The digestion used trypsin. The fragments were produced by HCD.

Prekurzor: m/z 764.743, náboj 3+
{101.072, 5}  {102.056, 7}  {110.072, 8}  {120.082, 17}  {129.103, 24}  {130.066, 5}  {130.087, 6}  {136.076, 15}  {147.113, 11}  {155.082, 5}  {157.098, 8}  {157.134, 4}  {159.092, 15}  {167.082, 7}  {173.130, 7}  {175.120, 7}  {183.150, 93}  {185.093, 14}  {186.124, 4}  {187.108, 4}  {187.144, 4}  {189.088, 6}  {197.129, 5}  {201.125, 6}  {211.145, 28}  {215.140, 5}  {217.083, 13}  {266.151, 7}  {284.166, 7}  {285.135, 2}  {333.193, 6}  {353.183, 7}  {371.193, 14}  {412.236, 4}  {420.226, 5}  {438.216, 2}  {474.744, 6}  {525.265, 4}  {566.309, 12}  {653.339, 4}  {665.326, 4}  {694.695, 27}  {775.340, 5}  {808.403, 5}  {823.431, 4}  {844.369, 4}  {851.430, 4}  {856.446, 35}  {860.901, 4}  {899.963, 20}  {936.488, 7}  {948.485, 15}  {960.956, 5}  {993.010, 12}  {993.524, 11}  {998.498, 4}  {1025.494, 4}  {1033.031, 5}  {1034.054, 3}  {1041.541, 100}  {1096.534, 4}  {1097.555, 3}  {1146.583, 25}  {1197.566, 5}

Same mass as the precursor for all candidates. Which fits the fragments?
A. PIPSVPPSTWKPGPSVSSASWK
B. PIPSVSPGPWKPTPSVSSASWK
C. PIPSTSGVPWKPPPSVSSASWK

Candidate B.

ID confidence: confident
Matched peaks:
ion	m/z
y1	147.113
y2	333.193
y3	420.226
y6	665.326
y8	851.430
y9	948.485
y9++	474.744
y10++	525.265
y11	1146.583
y16++	856.446
y17++	899.963
y19++	993.010
y20++	1041.541
y20+++	694.695
b2	211.145
y1-H2O	129.103
y1-NH3	130.087
y20-NH3++	1033.031
a2	183.150
int. PG	155.082
int. PS-CO	157.098
int. PS-H2O	167.082
int. PS	185.093
int. SV	187.108
int. PSVS	371.193
int. PWK	412.236
int. PGPW	438.216
int. PGPWK	566.309
imm. W	159.092